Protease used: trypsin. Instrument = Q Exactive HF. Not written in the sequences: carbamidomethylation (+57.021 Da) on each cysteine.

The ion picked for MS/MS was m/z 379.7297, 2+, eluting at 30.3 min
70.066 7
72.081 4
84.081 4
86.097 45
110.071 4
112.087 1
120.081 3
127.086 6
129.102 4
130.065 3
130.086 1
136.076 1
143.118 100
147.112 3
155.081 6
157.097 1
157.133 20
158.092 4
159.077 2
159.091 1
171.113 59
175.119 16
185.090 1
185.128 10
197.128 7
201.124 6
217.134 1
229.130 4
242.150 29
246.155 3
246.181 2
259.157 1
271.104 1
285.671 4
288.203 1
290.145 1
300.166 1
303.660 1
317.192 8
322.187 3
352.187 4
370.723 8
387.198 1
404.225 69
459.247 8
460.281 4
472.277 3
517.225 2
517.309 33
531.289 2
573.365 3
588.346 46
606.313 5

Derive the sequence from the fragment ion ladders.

Taking the precursor at m/z 379.7297 with its charge of 2+, we get a neutral mass of 757.445 Da.

y series, read from the C-terminus, starting from water plus a proton (19.018):
y1 175.119: +156.101 = R
y2 246.155: +71.036 = A
y3 317.192: +71.037 = A
y4 404.225: +87.033 = S
y5 517.309: +113.084 = L/I
y6 588.346: +71.037 = A
From: last y ion; to: whole peptide (MH+); difference: 170.11 = a gap that may be A + V, or G + L/I (this step gives no order)

b fragments, read from the N-terminus, starting with one proton (1.007):
b2 171.113: +170.106 = a gap that may be A + V, or G + L/I (this step gives no order)
b3 242.150: +71.037 = A

Result: [170.106 Da]ALSAAR, incomplete where a mass is shown. I and L are not distinguished.

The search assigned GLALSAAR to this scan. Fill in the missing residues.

GL weighs 170.106, for the gap of 170.106.
The peptide's calculated mass is 757.445 Da.

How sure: 99%
Peak annotations: 86.10 [immonium L/I]; 112.09 [immonium R-NH3]; 143.12 [a2]; 157.13 [internal-LA-CO]; 158.09 [y1-NH3]; 159.08 [internal-SA]; 171.11 [b2]; 175.12 [y1]; 185.13 [internal-LA]; 201.12 [internal-LS]; 229.13 [y2-NH3]; 242.15 [b3]; 246.16 [y2]; 259.16 [y5²⁺]; 285.67 [y6-H2O²⁺]; 300.17 [y3-NH3]; 317.19 [y3]; 370.72 [p-H2O²⁺]; 387.20 [y4-NH3]; 404.23 [y4]; 517.31 [y5]; 588.35 [y6]